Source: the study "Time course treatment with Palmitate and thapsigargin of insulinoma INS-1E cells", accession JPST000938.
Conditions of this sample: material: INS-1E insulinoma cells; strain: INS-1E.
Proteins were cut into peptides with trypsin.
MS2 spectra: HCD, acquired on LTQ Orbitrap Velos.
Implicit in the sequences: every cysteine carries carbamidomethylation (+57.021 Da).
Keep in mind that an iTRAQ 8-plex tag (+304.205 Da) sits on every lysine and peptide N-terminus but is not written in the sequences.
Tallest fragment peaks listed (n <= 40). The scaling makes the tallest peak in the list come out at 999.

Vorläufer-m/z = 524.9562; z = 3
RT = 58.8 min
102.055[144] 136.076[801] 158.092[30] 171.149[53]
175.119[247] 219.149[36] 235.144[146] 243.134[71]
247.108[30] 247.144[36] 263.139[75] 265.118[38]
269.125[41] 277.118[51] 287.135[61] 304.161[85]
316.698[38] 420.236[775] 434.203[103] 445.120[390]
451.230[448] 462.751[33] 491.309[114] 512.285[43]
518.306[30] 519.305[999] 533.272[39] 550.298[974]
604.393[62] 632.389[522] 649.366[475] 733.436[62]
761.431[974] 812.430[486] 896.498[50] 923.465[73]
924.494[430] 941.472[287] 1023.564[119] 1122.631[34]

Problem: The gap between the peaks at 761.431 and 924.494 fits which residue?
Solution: A difference of 163.063 is observed; it matches tyrosine (Y), residue mass 163.063.

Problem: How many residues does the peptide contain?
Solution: The peptide has 10 residues.

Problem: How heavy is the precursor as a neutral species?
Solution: In daltons, 1571.847, from (m/z − 1.00728) × 3.

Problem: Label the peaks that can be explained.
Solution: 175.119 y1, 304.161 y2, 451.230 y3, 550.298 y4, 649.366 y5, 812.430 y6, 941.472 y7, 420.236 b1, 519.305 b2, 632.389 b3, 761.431 b4, 924.494 b5, 1023.564 b6, 1122.631 b7, 158.092 y1-NH3, 287.135 y2-NH3, 434.203 y3-NH3, 533.272 y4-NH3, 923.465 y7-H2O, 491.309 a2, 604.393 a3, 733.436 a4, 896.498 a5, 219.149 internal-VF-CO, 235.144 internal-YV-CO, 243.134 internal-LE, 247.144 internal-VF, 263.139 internal-YV, 277.118 internal-FE, 102.055 E immonium, 136.076 Y immonium

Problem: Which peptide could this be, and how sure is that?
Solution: DVLEYVVFER
Conf.: 99%

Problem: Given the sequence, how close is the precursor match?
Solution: The computed m/z is 524.9573; the error is therefore -2.2 ppm.

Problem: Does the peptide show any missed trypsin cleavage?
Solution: There are none.

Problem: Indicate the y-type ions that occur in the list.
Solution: y1, y2, y3, y4, y5, y6 and y7.

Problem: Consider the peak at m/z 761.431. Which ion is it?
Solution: m/z 761.431, ion b4, the first 4 residues (DVLE), charge 1+.